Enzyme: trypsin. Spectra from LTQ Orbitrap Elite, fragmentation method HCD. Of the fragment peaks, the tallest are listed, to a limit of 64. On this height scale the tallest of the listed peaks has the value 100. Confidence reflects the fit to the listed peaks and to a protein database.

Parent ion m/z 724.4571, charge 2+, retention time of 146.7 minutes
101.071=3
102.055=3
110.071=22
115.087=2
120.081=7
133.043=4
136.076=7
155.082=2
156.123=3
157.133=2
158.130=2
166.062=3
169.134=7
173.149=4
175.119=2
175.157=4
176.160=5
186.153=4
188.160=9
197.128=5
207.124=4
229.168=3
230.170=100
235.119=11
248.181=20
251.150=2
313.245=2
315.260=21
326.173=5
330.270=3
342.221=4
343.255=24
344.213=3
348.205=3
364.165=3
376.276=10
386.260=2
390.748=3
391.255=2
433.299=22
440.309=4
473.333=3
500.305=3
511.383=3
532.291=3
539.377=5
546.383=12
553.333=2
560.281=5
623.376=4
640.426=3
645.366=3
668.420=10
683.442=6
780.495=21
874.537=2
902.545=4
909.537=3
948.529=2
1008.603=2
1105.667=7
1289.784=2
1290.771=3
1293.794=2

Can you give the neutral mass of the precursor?
1446.900 Da, which is the difference m/z − 1.00728 multiplied by 2.

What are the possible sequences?
[TMT6plex]-LPVEPHIGK[TMT6plex]
ID confidence: very likely
Also possible: [TMT6plex]-LPVEPHLGK[TMT6plex] [long shot]
The I/L forms fit the peaks equally well.

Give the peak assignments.
y1 (376.276); y2 (433.299); y3 (546.383); y4 (683.442); y4^2 (342.221); y5 (780.495); y5^2 (390.748); y6 (909.537); y7 (1008.603); y8 (1105.667); y8^2 (553.333); b1 (343.255); b2 (440.309); b3 (539.377); b4 (668.420); a1 (315.260); a3 (511.383); a4 (640.426); internal PV-CO (169.134); internal PV (197.128); internal PH-CO (207.124); internal PH (235.119); internal HI (251.150); internal PVE (326.173); internal PHI (348.205); internal EPH (364.165); internal PVEPH (560.281); imm(E) (102.055); imm(H) (110.071); cleaved tag (230.170)

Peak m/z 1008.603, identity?
Assignment for m/z 1008.603: y7, i.e. the last 7 residues (VEPHIGK), charge 1+.

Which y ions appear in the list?
y1, y2, y3, y4, y5, y6, y7 and y8.